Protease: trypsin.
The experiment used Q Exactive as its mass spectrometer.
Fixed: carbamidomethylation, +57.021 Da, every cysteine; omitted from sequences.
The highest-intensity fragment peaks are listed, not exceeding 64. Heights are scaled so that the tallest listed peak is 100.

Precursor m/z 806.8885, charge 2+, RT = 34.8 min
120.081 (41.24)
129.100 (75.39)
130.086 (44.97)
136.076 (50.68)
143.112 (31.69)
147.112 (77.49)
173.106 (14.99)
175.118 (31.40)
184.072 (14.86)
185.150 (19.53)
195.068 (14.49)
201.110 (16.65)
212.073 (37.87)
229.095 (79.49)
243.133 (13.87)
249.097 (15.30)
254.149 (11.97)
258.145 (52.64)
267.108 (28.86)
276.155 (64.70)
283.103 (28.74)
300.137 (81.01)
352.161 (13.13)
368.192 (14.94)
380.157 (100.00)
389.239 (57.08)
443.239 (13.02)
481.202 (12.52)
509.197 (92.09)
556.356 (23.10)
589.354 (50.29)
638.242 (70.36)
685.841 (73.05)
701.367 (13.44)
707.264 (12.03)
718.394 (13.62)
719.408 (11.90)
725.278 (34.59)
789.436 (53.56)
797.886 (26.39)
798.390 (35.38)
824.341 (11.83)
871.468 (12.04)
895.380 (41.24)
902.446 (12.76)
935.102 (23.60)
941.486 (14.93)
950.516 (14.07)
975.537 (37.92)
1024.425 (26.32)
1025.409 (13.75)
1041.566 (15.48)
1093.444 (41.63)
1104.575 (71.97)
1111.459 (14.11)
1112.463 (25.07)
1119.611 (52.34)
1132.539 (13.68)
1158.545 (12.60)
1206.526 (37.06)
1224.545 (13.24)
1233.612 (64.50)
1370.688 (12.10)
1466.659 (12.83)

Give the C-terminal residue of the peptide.
Lysine [K].

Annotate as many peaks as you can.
[(147.112, "y1 +K"), (276.155, "y2 +E"), (389.239, "y3 +L"), (589.354, "y5 +SL"), (718.394, "y6 +E"), (789.436, "y7 +A"), (975.537, "y9 +SV"), (1104.575, "y10 +E"), (1233.612, "y11 +E"), (1370.688, "y12 +H"), (685.841, "y12^2"), (380.157, "b3 +[Acetyl]-AEH"), (509.197, "b4 +E"), (638.242, "b5 +E"), (725.278, "b6 +S"), (824.341, "b7 +V"), (895.380, "b8 +A"), (1024.425, "b9 +E"), (1111.459, "b10 +S"), (1224.545, "b11 +L"), (1466.659, "b13 +LE"), (130.086, "y1-17"), (258.145, "y2-18"), (701.367, "y6-17"), (871.468, "y8-17"), (707.264, "b6-18"), (1093.444, "b10-18"), (1206.526, "b11-18"), (352.161, "a3"), (481.202, "a4"), (797.886, "parent-18^2"), (243.133, "internal LE"), (249.097, "internal EH-18"), (267.108, "internal EH"), (798.390, "parent-18^2 M+1")]

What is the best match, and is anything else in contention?
1) [Acetyl]-AEHEESVAESLLEK (confidence 99%)

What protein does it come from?
Reticulon-like protein (GSMUA_120720.1, A0A8D7F639, Musa acuminata), residues 2 to 15 (shared; other genes: 1).

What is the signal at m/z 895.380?
The peak at m/z 895.380 is assigned to b8, which represents the first 8 residues (AEHEESVA), charge 1+.

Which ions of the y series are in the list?
y1, y2, y3, y5, y6, y7, y9, y10, y11 and y12.

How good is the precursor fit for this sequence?
The error is -0.2 ppm, given a calculated m/z of 806.8887.